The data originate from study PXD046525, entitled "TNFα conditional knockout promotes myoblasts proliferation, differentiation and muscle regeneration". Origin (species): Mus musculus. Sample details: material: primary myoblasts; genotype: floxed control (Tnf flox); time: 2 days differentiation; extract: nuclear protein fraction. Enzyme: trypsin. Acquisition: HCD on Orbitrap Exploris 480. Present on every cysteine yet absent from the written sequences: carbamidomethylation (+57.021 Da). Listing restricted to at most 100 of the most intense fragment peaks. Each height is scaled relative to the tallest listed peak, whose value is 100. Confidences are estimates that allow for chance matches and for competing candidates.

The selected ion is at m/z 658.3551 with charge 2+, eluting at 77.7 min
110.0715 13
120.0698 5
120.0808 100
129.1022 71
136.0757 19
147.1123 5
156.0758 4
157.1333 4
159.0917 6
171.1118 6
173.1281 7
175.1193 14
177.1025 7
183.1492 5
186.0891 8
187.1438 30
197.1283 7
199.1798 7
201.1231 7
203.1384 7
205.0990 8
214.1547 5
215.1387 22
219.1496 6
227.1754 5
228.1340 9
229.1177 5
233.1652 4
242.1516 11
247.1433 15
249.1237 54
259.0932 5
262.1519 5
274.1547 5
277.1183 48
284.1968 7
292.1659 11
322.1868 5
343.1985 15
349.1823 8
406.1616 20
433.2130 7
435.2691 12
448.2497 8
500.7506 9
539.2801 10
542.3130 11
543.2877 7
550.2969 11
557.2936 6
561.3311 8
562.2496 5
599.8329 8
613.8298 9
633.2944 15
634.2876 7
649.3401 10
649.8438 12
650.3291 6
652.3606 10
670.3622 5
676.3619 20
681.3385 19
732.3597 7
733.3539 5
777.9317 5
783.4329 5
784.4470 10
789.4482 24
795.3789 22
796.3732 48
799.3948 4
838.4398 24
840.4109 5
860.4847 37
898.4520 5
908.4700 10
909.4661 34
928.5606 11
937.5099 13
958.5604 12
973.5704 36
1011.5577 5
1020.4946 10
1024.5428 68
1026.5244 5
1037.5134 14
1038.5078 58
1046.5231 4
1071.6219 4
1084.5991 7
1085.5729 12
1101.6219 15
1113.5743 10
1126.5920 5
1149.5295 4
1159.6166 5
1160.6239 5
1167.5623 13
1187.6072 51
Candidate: KYHLQERVDK
P(correct): 0.85
Alternative assignments: none
Calculated monoisotopic mass: 1314.7044 Da | Precursor error: -6.7 ppm | Explained intensity: 22% | Bond coverage: 6 of 9 | Taxon: Mus musculus | Residues the ladder does not order: H3-L4, R7-D9
Annotated peaks: 110.0715 [imm H] | 129.1022 [y1-H2O] | 136.0757 [imm Y] | 147.1123 [y1] | 274.1547 [b2-H2O] | 292.1659 [b2] | 343.1985 [y3-H2O] | 542.3130 [b4] | 649.3401 [precursor-H2O^2] | 649.8438 [precursor-NH3^2] | 652.3606 [b5-H2O] | 670.3622 [b5] | 799.3948 [b6] | 937.5099 [b7-H2O] | 1024.5428 [y8] | 1187.6072 [y9]
Probable co-eluting peptide: FEELNMDLFR (2+, m/z 657.31): 175.1193 [y1] | 277.1183 [b2] | 322.1868 [y2] | 435.2691 [y3] | 550.2969 [y4] | 681.3385 [y5] | 795.3789 [y6]